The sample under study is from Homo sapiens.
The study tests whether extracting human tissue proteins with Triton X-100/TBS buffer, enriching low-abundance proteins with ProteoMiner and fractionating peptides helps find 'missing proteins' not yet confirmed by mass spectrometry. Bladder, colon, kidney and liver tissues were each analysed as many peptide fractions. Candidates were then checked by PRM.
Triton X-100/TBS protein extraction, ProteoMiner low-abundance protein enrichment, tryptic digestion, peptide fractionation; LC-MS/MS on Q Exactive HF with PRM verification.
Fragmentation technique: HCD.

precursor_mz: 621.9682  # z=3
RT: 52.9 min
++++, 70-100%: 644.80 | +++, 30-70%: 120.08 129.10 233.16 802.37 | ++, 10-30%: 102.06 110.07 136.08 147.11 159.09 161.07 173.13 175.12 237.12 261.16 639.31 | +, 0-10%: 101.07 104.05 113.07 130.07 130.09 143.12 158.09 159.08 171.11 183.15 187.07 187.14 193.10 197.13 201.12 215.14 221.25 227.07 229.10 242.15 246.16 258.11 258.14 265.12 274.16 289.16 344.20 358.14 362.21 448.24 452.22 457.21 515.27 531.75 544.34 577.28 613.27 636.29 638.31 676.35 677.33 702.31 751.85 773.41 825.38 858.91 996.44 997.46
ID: FITVDPERDDVEAMAR [almost certain]
Modifications: none
Calculated mass: 1862.8833 Da
Error: -0.3 ppm
Intensity explained: 59%
Cleavages seen: 11 of 15
Source protein: Protein SCO2 homolog, mitochondrial (SCO2, O43819)
Location: 164-179
Taxon: Homo sapiens
Matched peaks: immonium E (102.06), immonium M (104.05), immonium F (120.08), y1-NH3 (158.09), TV-CO internal (173.13), y1 (175.12), IT-CO internal (187.14), IT-H2O internal (197.13), TV internal (201.12), IT internal (215.14), a2 (233.16), y2 (246.16), b2 (261.16), b3-H2O (344.20), b3 (362.21), y4 (448.24), y9^2 (531.75), y5 (577.28), y11-NH3^2 (636.29), y11^2 (644.80), y6 (676.35), y12^2 (702.31), y13^2 (751.85), y14^2 (802.37), y15^2 (858.91)